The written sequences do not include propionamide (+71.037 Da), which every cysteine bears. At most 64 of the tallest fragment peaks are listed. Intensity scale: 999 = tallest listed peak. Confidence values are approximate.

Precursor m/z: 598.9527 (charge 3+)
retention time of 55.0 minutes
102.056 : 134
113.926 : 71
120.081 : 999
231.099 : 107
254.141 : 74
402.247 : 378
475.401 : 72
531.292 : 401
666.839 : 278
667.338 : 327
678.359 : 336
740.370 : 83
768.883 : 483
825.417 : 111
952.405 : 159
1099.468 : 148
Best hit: EEGFTEIAAFFEGVAR + a sodium ion in place of a proton (+21.982 Da) (site open)
Assignment confidence: 40%
Alternatives: none
Fragment matches:
Imm-F	120.081
y14(2+)	768.883
y5	531.292
y4	402.247
y6	678.359
y12(2+) M+1	667.338
y12(2+)	666.839
b9-H2O	952.405
b10-H2O	1099.468
a1	102.056
y7	825.417
a2	231.099
y13(2+)	740.370

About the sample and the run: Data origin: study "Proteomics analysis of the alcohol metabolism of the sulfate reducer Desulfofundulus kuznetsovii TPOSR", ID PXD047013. organism=Desulfofundulus sp. TPOSR. The sample: strain: TPOSR (DSM 110707); genome: GCF_011393055.1; material: cells; treatment: lactate (20 mM) as electron donor; time: mid-exponential phase. Protease: trypsin. Acquisition: HCD on Orbitrap Exploris 480.